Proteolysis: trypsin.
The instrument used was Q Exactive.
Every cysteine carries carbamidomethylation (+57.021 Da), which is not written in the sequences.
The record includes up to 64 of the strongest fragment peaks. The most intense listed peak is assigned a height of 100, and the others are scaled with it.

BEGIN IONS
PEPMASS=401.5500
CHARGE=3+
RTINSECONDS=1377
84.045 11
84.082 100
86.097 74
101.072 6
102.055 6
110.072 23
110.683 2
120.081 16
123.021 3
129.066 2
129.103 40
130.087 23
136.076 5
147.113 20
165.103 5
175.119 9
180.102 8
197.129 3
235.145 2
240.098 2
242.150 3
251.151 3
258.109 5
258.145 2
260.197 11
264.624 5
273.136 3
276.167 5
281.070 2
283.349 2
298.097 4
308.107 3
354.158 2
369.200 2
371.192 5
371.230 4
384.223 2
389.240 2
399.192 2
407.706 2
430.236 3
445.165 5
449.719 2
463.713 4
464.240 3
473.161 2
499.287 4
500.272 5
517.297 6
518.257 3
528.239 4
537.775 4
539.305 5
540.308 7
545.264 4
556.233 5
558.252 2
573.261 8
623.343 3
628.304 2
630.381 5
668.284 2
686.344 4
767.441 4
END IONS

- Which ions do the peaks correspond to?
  [(84.082, "K-NH3 immonium"), (86.097, "L/I immonium"), (129.103, "y1-H2O"), (130.087, "y1-NH3"), (110.072, "H immonium"), (147.113, "y1"), (120.081, "F immonium"), (260.197, "y2"), (84.045, "E-H2O immonium"), (573.261, "b4"), (517.297, "y4"), (102.055, "E immonium"), (101.072, "Q immonium"), (500.272, "y4-NH3"), (258.109, "internal QE"), (556.233, "b4-NH3"), (371.192, "internal IQE"), (445.165, "internal FCH"), (630.381, "y5"), (545.264, "a4"), (537.775, "y8++"), (767.441, "y6"), (463.713, "b7-NH3++"), (686.344, "b5"), (371.230, "y3-H2O"), (298.097, "internal CH"), (499.287, "y4-H2O"), (464.240, "y7++"), (308.107, "internal FC"), (242.150, "internal IQ"), (251.151, "internal HI"), (389.240, "y3"), (240.098, "internal QE-H2O"), (558.252, "internal FCHI"), (399.192, "b6-NH3++"), (407.706, "b6++"), (384.223, "y6++")]

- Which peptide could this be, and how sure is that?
  KFCHIQELK
Certainty: firm, 99%

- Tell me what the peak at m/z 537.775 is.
  The peak at m/z 537.775 comes from y8++, that is, the last 8 residues (FCHIQELK), charge 2+.